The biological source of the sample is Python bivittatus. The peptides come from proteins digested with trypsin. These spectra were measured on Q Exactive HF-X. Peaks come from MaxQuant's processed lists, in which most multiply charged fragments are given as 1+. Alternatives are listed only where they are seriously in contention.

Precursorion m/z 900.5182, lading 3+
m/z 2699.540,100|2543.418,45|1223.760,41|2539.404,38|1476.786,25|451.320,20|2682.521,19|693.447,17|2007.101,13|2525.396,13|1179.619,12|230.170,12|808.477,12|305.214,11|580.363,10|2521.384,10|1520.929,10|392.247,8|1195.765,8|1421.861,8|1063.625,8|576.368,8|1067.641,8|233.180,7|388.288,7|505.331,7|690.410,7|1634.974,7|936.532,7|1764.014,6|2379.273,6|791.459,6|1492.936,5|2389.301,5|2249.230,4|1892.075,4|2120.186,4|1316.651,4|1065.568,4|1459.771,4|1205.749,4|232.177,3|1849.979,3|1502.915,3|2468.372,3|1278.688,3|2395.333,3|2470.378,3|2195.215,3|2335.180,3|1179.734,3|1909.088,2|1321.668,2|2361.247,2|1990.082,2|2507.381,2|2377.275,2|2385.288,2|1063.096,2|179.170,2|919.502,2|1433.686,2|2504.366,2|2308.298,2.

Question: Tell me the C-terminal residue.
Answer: K = lysine.

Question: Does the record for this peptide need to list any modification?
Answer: Yes, list a TMTpro tag on the N-terminus, a TMTpro tag on K6 and a TMTpro tag on K16.

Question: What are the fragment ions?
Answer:
prec 2699.540
b6 1223.760
y10 1476.786
y1 451.320
y3 693.447
b13 2007.101
y7 1179.619
y4 808.477
intact tag 305.214
y2 580.363
b9 1520.929
b1 392.247
a6 1195.765
b8 1421.861
b3 576.368
b2 505.331
b4 690.410
b10 1634.974
y5 936.532
b11 1764.014
b5 791.459
a9 1492.936
b15 2249.230
b12 1892.075
b14 2120.186
y6 1065.568
y10-17 1459.771
b6-18 1205.749
b9-18 1502.915
y8 1278.688
y14 2195.215
y11 1909.088
b13-17 1990.082
y5-17 919.502
y15 2308.298

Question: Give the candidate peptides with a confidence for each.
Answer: [TMTpro]-SLANTK[TMTpro]PTVNEQDLEK[TMTpro]
Confidence: 0.99

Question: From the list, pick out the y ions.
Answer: y1, y2, y3, y4, y5, y6, y7, y8, y10, y11, y14 and y15.

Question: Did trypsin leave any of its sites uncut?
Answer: No missed sites.

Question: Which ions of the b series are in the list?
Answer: b1, b2, b3, b4, b5, b6, b8, b9, b10, b11, b12, b13, b14 and b15.